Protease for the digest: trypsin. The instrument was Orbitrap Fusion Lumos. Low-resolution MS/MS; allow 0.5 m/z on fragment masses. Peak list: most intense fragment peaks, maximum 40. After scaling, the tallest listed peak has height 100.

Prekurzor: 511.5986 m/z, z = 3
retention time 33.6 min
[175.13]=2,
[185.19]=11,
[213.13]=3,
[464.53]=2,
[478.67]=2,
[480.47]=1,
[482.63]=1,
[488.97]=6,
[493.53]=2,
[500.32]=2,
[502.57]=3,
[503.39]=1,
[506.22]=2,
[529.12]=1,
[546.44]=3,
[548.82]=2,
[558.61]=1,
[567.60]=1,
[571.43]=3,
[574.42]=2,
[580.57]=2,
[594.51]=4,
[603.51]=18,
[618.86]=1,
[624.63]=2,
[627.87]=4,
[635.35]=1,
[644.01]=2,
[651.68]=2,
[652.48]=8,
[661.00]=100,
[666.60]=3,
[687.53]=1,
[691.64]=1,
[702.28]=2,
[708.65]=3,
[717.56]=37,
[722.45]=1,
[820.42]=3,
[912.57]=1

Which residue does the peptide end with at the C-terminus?
R (arginine).

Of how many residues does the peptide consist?
It contains 13 residues.

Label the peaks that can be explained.
185.19  a2
213.13  b2
478.67  y12+++
488.97  y8++
546.44  y9++
603.51  y10++
661.00  y11++
717.56  y12++
820.42  y7

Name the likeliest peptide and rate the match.
VIDNDRPEGSKFR
Chance of being right: 99%

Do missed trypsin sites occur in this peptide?
1 found, after K11.

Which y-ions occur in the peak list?
y7, y8, y9, y10, y11 and y12.